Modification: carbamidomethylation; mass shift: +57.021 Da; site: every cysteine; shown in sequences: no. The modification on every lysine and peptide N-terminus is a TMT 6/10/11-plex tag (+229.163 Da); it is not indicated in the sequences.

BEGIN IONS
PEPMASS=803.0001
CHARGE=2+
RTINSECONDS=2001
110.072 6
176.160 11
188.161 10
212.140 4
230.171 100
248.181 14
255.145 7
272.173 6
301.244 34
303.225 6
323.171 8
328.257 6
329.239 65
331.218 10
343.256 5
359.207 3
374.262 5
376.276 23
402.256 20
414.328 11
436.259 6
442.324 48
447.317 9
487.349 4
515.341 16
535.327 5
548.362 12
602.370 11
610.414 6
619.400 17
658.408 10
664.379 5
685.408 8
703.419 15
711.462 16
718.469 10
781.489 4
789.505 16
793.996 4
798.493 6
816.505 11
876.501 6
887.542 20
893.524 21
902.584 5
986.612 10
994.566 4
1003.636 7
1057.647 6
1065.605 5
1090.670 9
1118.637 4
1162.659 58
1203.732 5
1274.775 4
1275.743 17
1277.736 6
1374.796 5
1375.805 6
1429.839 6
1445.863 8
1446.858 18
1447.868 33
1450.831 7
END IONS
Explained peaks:
mz,ion
376.28,y1 +K
447.32,y2 +A
548.36,y3 +T
619.40,y4 +A
718.47,y5 +V
789.51,y6 +A
902.58,y7 +I
1003.64,y8 +T
1090.67,y9 +S
331.22,b1 +T
402.26,b2 +A
515.34,b3 +L
602.37,b4 +S
703.42,b5 +T
816.51,b6 +I
887.54,b7 +A
986.61,b8 +V
1057.65,b9 +A
685.41,b5-18
798.49,b6-18
303.23,a1
374.26,a2
487.35,a3
794.00,prec-18(2+)
230.17,intact tag
Sequence: TALSTIAVATAK
Match probability: 90%
Not ruled out: none found
From protein: Titin (TTN, Q8WZ42)
Protein positions: 654-665
Precursor neutral mass: 1603.986 Da
Residues whose order the peaks leave open: none

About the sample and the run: The sample was sourced from Homo sapiens. Experimental condition: run type: fraction series; material: synovial tissue; mixed groups: rheumatoid arthritis pools and osteoarthritis pools; extract: high pH reversed-phase peptide fraction. Digest: trypsin. Instrument = Q Exactive; fragmentation = HCD.